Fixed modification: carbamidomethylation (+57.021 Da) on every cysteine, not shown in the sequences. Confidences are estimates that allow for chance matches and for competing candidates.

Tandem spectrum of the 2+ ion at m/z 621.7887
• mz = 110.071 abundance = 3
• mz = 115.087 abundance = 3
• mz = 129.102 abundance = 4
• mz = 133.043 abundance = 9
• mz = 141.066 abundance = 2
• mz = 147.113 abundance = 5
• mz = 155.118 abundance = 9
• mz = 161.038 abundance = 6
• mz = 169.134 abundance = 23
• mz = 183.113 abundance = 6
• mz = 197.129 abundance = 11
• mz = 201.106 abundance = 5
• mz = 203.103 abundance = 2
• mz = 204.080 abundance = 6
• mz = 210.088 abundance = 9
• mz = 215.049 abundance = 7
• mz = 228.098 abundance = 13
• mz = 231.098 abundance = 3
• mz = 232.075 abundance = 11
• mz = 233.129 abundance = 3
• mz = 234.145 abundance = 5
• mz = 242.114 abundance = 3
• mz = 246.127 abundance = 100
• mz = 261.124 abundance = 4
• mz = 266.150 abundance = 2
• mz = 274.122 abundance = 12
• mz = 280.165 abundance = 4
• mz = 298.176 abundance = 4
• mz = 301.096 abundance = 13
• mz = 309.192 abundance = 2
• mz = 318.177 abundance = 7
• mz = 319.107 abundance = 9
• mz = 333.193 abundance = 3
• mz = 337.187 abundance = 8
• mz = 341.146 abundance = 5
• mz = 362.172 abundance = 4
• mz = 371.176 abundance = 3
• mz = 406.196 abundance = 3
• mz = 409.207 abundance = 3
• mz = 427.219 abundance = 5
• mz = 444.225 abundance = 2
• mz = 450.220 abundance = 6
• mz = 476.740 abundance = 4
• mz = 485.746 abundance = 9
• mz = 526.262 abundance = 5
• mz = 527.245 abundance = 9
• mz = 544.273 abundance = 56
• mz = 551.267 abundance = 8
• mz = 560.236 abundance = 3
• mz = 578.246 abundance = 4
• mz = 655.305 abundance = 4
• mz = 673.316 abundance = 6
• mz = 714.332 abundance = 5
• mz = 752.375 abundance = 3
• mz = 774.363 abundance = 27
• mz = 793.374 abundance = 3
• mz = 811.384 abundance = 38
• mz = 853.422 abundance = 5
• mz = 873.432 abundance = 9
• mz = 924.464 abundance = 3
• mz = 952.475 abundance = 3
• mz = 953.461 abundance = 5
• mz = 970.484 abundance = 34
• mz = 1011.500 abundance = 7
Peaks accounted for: 147.113 is y1, 234.145 is y2, 450.220 is y4, 551.267 is y5, 714.332 is y6, 811.384 is y7, 406.196 is y7^2+, 924.464 is y8, 1011.500 is y9, 232.075 is b2, 319.107 is b3, 129.102 is y1-H2O, 793.374 is y7-H2O, 301.096 is b3-H2O, 204.080 is a2, 280.165 is int SLP-H2O, 298.176 is int SLP, 362.172 is int PYT, 578.246 is int PYTSE, 133.043 is imm. C(cam)
Suggested sequence: ACSLPYTSESK
Estimated confidence: 0.99
Close rivals: none in contention
PTMs: only the fixed ones | Formula: C52H83N13O20S | Precursor mass error: +2.4 ppm | Bond coverage: 8 of 10
Likely interfering peptide: CLPVTEPENGK, 2+, precursor 622.30. Ions: 274.122 is b2, 318.177 is y3, 371.176 is b3, 544.273 is y5, 673.316 is y6, 774.363 is y7, 873.432 is y8, 970.484 is y9

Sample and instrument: Proteins were digested with trypsin. Spectra from Q Exactive.